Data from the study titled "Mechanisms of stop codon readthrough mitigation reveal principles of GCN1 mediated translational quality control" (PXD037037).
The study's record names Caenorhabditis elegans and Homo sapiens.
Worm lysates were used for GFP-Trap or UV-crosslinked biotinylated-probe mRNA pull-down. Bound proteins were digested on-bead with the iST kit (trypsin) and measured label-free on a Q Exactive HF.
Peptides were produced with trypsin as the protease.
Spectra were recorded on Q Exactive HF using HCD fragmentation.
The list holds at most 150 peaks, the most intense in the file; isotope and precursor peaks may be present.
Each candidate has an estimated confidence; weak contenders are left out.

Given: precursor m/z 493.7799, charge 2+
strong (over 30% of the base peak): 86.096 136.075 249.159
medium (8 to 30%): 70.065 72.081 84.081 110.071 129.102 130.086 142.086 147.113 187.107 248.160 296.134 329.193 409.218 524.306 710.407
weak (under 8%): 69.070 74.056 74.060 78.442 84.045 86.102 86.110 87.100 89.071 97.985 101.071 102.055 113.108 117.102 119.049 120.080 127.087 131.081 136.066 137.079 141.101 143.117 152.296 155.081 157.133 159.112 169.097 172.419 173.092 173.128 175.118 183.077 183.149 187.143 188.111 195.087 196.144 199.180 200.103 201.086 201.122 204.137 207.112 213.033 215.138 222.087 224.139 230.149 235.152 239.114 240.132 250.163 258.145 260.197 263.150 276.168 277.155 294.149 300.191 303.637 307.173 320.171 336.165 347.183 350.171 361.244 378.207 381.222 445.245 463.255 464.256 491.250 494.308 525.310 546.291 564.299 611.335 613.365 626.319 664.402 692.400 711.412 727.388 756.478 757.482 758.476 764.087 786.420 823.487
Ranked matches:
* YLK[+58.0055]YLTK, moderate, 75%
Neutral mass: 985.545 Da
Assignments: 74.060 is immonium T; 84.081 is immonium K-NH3; 86.096 is immonium L/I; 87.100 is immonium L/I M+1; 129.102 is y1-H2O; 130.086 is y1-NH3; 136.075 is immonium Y; 137.079 is immonium Y M+1; 147.113 is y1; 187.143 is internal-LT-CO; 215.138 is internal-LT; 230.149 is y2-H2O; 248.160 is y2; 249.159 is a2; 250.163 is a2 M+1; 277.155 is b2; 300.191 is internal-LK[+58.0055]; 350.171 is internal-K[+58.0055]Y; 361.244 is y3; 445.245 is b3-H2O; 463.255 is b3; 464.256 is b3 M+1; 524.306 is y4; 525.310 is y4 M+1; 564.299 is internal-K[+58.0055]YLT; 626.319 is b4; 692.400 is y5-H2O; 710.407 is y5; 711.412 is y5 M+1; 823.487 is y6